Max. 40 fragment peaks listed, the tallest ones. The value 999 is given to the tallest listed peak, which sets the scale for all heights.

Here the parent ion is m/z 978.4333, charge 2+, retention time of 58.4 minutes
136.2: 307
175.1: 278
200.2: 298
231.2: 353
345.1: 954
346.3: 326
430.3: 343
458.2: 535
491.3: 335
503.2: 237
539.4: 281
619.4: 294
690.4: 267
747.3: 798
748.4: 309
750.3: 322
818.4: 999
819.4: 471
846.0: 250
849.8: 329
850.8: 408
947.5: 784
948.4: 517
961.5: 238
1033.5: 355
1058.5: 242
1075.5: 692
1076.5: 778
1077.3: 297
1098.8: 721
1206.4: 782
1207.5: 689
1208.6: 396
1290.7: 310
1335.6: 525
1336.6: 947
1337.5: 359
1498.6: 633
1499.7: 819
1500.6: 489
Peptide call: TQ[Deamidated]NIYEMQEAGAQGVC[Carbamidomethyl]R (confidence 90%); or TQN[Deamidated]IYEMQEAGAQGVC[Carbamidomethyl]R (confidence 5%)
The doubt is over which residue is modified.
Molecular formula: C79H126N24O30S2
Precursor mass error: +0.4 ppm
Explained intensity: 59%
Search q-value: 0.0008
Residues the ladder does not order: T1-Q2, G14-C16
Assignments, assuming the first:
mz,ion
136.2,imm Y
175.1,y1
231.2,b2
345.1,b3
430.3,a4
458.2,b4
491.3,y4
619.4,y5
690.4,y6
747.3,y7
748.4,y7 13C
750.3,b6
818.4,y8
819.4,y8 13C
947.5,y9
948.4,y9 13C
1058.5,y10-17
1075.5,y10
1206.4,y11
1207.5,y11 13C
1335.6,y12
1498.6,y13

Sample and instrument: Species: Danio rerio. Recorded for this sample: material: extracellular vesicles. Digestion protease: trypsin. The spectra come from LTQ Orbitrap, and fragmentation was by HCD. Fragment m/z values are accurate only to about 0.5.